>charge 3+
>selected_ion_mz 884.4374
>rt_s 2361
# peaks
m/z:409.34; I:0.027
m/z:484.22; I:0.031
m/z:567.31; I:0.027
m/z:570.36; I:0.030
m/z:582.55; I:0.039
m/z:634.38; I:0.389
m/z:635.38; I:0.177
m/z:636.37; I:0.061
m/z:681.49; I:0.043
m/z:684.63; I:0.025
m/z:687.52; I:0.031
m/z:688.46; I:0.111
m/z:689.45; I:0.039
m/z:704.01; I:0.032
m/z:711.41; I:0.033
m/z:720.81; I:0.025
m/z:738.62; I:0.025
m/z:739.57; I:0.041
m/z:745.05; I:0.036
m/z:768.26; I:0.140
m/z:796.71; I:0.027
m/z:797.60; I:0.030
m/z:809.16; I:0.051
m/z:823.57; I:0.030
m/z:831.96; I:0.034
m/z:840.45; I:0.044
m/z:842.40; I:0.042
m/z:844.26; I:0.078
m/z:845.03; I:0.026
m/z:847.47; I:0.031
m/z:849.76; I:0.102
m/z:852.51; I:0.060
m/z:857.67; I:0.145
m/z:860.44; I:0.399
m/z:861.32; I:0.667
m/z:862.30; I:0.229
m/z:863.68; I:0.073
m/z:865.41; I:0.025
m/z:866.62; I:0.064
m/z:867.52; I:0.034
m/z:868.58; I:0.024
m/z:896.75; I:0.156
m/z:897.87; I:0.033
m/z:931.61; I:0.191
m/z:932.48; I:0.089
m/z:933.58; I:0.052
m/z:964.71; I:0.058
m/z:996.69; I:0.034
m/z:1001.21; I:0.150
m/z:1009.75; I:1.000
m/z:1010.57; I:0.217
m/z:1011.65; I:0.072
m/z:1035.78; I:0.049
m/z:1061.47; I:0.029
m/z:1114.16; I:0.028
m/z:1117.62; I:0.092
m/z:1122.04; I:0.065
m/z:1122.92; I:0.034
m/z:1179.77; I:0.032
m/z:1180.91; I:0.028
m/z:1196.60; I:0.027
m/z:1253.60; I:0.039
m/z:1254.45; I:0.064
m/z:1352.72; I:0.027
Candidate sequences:
- VLRPQVTAVAQQN(+0.98)QGEAPEPQDM(+15.99)K (confidence 0.60)
- VLRPQVTAVAQQ(+0.98)NQGEAPEPQDM(+15.99)K (confidence 0.20)
- VLRPQVTAVAQ(+0.98)QNQGEAPEPQDM(+15.99)K (confidence 0.10)
- VLRPQVTAVAQQNQ(+0.98)GEAPEPQDM(+15.99)K (confidence 0.05)
The peaks do not settle the modification site.
Protein's organism: Mus musculus
Fragment ions (first sequence):
409.34  y3
634.38  y5
860.44  y7
931.61  y8
1117.62  y10
745.05  y13^2+
809.16  y14^2+
964.71  b9
1035.78  b10
704.01  b13^2+
768.26  b14^2+
796.71  b15^2+
861.32  b16^2+
896.75  b17^2+
1009.75  b19^2+
1179.77  b22^2+
635.38  y5 13C
932.48  y8 13C

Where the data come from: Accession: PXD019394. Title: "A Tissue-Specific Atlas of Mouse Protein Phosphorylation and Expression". The sample was taken from Mus musculus. Sample conditions: run type: fraction series; material: brain; extract: whole proteome, in-gel tryptic digest; fraction: 1. The proteins were cleaved with trypsin. The instrument in this experiment was LTQ Orbitrap; ions were fragmented by CID. Fragment m/z values are accurate only to about 0.5.